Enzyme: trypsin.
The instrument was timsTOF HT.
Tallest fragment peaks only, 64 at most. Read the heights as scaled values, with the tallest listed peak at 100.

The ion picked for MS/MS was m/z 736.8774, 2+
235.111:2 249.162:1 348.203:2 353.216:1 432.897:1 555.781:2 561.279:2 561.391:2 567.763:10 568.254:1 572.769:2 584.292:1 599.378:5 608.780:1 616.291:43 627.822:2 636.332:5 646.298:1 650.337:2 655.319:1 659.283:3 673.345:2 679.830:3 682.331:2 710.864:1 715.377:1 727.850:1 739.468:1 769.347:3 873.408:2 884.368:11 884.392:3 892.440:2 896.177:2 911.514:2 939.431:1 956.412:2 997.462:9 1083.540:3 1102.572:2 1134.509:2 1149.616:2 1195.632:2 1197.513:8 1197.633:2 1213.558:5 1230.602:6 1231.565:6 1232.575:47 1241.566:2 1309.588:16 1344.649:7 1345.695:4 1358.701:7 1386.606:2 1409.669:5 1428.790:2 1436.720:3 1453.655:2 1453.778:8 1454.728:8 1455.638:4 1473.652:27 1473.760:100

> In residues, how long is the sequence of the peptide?
A total of 12 residues.

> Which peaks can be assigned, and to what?
int(LPH) = 348.203; y9^2+ = 567.763; y10^2+ = 616.291; y6 = 769.347; y7 = 884.368; y8 = 997.462; y9 = 1134.509; y10-18 = 1213.558; y10 = 1231.565; y11 = 1344.649

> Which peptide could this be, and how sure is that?
- KLPHLDSYNETR: secure, 99%